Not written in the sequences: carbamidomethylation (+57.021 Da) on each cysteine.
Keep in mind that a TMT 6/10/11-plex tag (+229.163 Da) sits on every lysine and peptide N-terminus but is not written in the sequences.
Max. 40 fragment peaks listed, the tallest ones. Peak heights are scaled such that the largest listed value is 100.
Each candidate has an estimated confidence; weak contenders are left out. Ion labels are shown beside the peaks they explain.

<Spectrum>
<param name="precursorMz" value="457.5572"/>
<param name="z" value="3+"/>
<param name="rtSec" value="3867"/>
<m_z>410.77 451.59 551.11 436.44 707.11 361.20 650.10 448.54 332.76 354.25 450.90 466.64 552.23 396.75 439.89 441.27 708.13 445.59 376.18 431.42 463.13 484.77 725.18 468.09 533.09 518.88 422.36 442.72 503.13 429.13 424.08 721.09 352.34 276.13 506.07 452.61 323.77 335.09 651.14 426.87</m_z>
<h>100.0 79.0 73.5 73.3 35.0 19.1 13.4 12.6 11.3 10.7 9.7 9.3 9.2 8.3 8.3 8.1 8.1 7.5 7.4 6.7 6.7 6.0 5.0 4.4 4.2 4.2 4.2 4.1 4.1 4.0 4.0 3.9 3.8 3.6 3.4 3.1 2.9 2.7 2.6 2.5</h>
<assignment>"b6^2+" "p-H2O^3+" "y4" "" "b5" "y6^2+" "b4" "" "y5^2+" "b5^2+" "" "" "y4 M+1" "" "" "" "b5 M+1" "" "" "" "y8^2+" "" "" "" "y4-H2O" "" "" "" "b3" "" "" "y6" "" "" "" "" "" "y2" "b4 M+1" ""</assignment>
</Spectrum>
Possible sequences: {"TDGFGIDTCR": "99%"}
Mods: only the fixed ones
Formula: C54[13C]4H92N15[15N]O20S
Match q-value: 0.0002
Neutral mass: 1369.650 Da

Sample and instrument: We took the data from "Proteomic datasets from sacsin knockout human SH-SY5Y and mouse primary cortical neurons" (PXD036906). The sample derives from Mus musculus. The proteins were cleaved with trypsin. The fragmentation method was CID. The fragment scans are low resolution (about ±0.5 m/z).